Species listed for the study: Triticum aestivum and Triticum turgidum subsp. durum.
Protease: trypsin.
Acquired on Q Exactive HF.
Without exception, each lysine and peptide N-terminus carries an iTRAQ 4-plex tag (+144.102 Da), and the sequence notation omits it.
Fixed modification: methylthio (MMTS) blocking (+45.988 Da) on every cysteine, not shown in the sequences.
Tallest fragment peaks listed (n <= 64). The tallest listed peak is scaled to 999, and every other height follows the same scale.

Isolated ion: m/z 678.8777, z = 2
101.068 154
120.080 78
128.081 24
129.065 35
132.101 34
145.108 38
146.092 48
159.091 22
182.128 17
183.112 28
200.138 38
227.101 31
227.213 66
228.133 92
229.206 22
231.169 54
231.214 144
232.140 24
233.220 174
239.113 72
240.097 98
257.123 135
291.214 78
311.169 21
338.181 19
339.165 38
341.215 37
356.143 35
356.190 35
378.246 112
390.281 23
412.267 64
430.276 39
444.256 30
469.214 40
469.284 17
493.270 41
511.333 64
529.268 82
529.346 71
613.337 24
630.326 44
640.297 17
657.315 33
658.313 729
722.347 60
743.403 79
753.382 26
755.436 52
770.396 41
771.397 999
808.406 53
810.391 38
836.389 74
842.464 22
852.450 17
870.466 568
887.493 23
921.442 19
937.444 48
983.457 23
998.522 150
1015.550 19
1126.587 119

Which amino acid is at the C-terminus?
L/I, leucine or isoleucine.

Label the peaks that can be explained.
132.101 y1 +L, 231.169 y2 +V, 232.140 b1 +S, 529.268 b4 +APE, 658.313 b5 +E, 771.397 b6 +L, 870.466 b7 +V, 998.522 b8 +Q, 1126.587 b9 +Q, 341.215 y3-H2O, 640.297 b5-H2O, 753.382 b6-H2O, 852.450 b7-H2O, 743.403 a6, 842.464 a7, 200.138 int. VQ-CO, 227.101 int. PE, 228.133 int. VQ, 257.123 int. QQ, 356.143 int. PEE, 356.190 int. VQQ, 145.108 whole tag

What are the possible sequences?
SAPEELVQQVL
Assignment confidence: 99%

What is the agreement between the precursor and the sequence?
The m/z should be 678.8782 in theory, so the error is -0.7 ppm.

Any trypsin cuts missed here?
None.

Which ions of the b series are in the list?
b1, b4, b5, b6, b7, b8 and b9.

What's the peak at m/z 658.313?
m/z 658.313 is labelled b5, which refers to the first 5 residues (SAPEE), charge 1+.